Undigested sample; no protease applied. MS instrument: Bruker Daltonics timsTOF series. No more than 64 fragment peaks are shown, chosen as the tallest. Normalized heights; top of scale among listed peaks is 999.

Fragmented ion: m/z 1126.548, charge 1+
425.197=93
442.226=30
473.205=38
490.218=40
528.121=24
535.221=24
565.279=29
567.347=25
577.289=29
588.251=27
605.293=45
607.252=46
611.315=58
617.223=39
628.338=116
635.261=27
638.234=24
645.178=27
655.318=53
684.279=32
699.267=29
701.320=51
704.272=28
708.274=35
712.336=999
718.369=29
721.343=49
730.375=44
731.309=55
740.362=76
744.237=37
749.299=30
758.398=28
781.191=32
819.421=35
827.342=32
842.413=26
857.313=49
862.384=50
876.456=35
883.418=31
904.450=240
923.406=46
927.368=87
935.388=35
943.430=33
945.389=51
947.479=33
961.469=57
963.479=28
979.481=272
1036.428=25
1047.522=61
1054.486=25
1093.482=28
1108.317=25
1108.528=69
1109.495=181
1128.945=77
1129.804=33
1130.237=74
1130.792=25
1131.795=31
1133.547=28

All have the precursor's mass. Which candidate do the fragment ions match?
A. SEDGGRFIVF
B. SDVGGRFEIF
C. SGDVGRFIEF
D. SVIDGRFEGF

Best fit: D
Matches among the b and y ions: 3 for A, 1 for B, 1 for C and 5 for D.

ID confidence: confident, 99%
Assigned peaks: 611.315 is b6-NH3, 628.338 is b6, 655.318 is y5, 712.336 is y6, 876.456 is a8, 904.450 is b8, 961.469 is b9, 1108.528 is prec-H2O